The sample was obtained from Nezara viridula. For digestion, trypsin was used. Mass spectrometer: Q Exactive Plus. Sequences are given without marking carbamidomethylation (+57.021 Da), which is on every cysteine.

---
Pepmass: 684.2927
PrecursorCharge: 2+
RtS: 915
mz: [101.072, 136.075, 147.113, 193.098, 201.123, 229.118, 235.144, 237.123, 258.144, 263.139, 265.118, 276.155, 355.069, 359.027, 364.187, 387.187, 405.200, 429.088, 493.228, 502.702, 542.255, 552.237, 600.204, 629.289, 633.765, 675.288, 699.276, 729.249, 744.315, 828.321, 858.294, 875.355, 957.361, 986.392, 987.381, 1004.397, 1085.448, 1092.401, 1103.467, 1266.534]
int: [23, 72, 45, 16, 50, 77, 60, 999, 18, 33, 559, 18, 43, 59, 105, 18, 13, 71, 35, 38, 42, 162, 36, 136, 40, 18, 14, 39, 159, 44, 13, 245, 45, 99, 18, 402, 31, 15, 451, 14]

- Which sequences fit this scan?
  TYVEMDSHEEK - 99%

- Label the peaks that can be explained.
  - imm. Y, 136.075
- y1, 147.113
- internal VE-CO, 201.123
- internal VE, 229.118
- internal YV-CO, 235.144
- a2, 237.123
- y2-H2O, 258.144
- internal YV, 263.139
- b2, 265.118
- y2, 276.155
- b3, 364.187
- y3-H2O, 387.187
- y3, 405.200
- b4, 493.228
- y8^2+, 502.702
- y4, 542.255
- y9^2+, 552.237
- y5, 629.289
- y10^2+, 633.765
- prec-H2O^2+, 675.288
- y6, 744.315
- y7, 875.355
- y8-H2O, 986.392
- y8, 1004.397
- y9-H2O, 1085.448
- y9, 1103.467
- y10, 1266.534